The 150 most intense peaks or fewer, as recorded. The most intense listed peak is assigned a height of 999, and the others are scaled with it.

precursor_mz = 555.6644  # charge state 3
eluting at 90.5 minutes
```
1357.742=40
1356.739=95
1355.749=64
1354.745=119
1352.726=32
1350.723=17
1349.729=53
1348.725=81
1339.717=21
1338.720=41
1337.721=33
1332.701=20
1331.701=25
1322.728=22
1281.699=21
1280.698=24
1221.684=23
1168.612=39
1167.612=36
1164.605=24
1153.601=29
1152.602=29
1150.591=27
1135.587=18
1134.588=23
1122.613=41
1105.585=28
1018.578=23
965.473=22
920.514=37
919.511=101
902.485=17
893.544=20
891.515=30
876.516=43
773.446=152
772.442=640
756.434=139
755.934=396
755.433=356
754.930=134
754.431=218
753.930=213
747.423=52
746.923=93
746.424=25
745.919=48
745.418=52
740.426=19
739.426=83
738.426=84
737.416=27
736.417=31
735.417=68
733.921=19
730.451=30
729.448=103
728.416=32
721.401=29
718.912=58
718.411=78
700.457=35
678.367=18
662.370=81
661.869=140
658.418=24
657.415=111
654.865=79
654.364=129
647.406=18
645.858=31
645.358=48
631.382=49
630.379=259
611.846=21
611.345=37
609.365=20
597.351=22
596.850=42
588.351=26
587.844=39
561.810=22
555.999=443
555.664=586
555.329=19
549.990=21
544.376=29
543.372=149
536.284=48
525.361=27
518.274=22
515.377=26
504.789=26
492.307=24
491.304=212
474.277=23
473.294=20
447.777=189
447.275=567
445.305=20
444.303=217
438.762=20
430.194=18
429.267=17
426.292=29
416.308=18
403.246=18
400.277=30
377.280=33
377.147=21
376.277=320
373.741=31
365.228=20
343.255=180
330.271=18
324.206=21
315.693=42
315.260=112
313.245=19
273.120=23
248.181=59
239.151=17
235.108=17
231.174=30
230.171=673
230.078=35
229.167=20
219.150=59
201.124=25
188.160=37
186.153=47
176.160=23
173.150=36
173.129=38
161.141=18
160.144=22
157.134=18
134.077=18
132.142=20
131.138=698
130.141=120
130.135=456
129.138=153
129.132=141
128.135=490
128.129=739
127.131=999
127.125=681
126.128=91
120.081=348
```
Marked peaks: y1 +K[TMT6plex] 376.277, y2 +D 491.304, y3 +R 647.406, y3++ 324.206, y4++ +V 373.741, y5 +F 893.544, y5++ 447.275, y6++ +D 504.789, y7 +N 1122.613, y7++ 561.810, y8 +V 1221.684, y8++ 611.345, y9 +T 1322.728, y9++ 661.869, b1 +[TMT6plex]-L 343.255, b2 +T 444.303, b3 +V 543.372, b4 +N 657.415, b5 +D 772.442, b6 +F 919.511, b7 +V 1018.578, b8++ +R 587.844, b9++ +D 645.358, y2-H2O 473.294, y2-NH3 474.277, y3-NH3 630.379, y3-NH3++ 315.693, y4-NH3 729.448, y4-NH3++ 365.228, y5-NH3 876.516, y5-NH3++ 438.762, y7-NH3 1105.585, b2-H2O 426.292, b3-H2O 525.361, b5-H2O 754.431, b6-NH3 902.485, a1 315.260, a2 416.308, a3 515.377, a6 891.515, p-NH3+++ 549.990, p+++ 555.664, internal TV-CO 173.129, internal TV 201.124, internal ND 230.078, internal NDF 377.147, internal FVR 403.246, internal TVND 430.194, internal DFVR 518.274, Imm-F 120.081, whole tag 230.171, reporter ion 126.128, reporter ion 127.125, reporter ion 127.131, reporter ion 128.129, reporter ion 128.135, reporter ion 129.132, reporter ion 129.138, reporter ion 130.135, reporter ion 130.141, reporter ion 131.138, reporter ion 13C 132.142, whole tag 13C 231.174, y1 13C 377.280, b2 13C 445.305, y5++ 13C 447.777, y2 13C 492.307, b3 13C 544.376, p+++ 13C 555.999, b8++ 13C 588.351, y8++ 13C 611.846, y3-NH3 13C 631.382, b9++ 13C 645.858, b4 13C 658.418, y9++ 13C 662.370, y4-NH3 13C 730.451, b5 13C 773.446, b6 13C 920.514
Putative IDs:
* [TMT6plex]-LTVNDFVRDK[TMT6plex] (99%)
Modifications: a TMT 6/10/11-plex tag on the N-terminus and a TMT 6/10/11-plex tag on K10 | Calculated mass: 1663.9663 Da | Intensity explained: 75% | Bond coverage: 9 of 9 | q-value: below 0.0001 | Neutral mass: 1663.971 Da

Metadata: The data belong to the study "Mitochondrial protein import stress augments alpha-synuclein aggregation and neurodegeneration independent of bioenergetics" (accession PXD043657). The material is from Mus musculus. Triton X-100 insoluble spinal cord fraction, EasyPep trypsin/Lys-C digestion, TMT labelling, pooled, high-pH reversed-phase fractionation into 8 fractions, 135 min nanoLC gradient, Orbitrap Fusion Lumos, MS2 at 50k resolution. Cleavage enzyme: trypsin. Spectrometer: Orbitrap Fusion Lumos.